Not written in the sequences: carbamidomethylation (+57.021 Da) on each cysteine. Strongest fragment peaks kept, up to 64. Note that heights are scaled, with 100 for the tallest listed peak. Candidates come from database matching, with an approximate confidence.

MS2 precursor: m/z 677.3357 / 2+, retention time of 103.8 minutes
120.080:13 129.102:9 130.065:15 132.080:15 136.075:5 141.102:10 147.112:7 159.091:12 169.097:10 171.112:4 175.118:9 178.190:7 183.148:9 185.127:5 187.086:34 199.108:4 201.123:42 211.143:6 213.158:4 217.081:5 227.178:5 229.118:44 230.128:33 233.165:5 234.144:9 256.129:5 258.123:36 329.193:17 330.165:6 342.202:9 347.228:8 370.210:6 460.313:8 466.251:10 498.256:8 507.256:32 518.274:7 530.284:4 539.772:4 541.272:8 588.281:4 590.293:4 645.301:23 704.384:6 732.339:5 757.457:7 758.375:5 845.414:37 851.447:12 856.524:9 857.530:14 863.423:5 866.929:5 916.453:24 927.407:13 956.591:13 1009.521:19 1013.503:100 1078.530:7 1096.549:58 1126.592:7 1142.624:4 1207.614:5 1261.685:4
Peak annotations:
immonium F 120.080
y1-H2O 129.102
y1 147.112
immonium W 159.091
a2 230.128
y2 234.144
b2 258.123
y3 347.228
y4 460.313
y10-H2O^2 539.772
y6 704.384
y7 851.447
y9 1009.521
y10-H2O 1078.530
y10 1096.549
Top candidate: AWSGTFDELLSK
How sure: firm, 99%
PTMs: none | Calculated monoisotopic mass: 1352.6612 Da | Precursor mass error: -3.2 ppm | Matched intensity: 28% | Cleavages seen: 8 of 11 | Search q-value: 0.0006 | Protein's organism: Homo sapiens

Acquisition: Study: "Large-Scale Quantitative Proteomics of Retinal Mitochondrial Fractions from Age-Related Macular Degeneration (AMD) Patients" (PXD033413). Biological source: Homo sapiens. Conditions of this sample: material: retinal pigment epithelium, organelle-enriched fraction; clinical group: early AMD (Minnesota Grading System stage 2). Digestion protease: trypsin. The instrument used was Orbitrap Fusion Lumos.